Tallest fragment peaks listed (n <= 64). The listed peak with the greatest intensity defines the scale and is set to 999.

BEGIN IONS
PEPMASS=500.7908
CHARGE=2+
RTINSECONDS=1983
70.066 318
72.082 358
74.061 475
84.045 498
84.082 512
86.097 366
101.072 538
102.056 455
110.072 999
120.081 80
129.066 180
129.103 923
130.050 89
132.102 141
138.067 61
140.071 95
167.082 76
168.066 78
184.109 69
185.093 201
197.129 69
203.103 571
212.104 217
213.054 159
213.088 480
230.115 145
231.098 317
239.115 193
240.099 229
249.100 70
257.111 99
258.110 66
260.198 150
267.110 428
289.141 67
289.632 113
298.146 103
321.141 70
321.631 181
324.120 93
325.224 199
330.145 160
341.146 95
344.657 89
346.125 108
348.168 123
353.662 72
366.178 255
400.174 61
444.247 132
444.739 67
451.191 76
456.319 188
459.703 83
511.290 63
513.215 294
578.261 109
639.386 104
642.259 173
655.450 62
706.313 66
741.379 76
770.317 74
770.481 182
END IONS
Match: TEDAKPVKI (almost certain, 99%)
Mods: none | Molecular formula: C44H77N11O15 | Calculated mass: 999.5601 Da | Intensity explained: 41% | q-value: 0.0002 | From protein: STAGA complex 65 subunit gamma (SUPT7L, O94864) | Organism: Homo sapiens | Precursor neutral mass: 999.567 Da
Assigned peaks: 70.066 immonium P; 72.082 immonium V; 74.061 a1; 84.045 immonium E-H2O; 84.082 immonium K-NH3; 86.097 immonium L/I; 102.056 immonium E; 132.102 y1; 203.103 a2; 213.088 b2-H2O; 231.098 b2; 260.198 y2; 325.224 KPV internal; 346.125 b3; 456.319 y4; 655.450 y6; 741.379 b7; 770.481 y7

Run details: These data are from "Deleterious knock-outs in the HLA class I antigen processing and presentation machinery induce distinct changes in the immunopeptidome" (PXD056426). Sample origin: Homo sapiens. Experimental condition: strain: HAP1; material: cultured cells; extract: HLA class I immunopeptides (W6/32 immunoprecipitation). No digest: the peptides were measured without adding a protease. How were the spectra acquired? On Q Exactive HF, using HCD.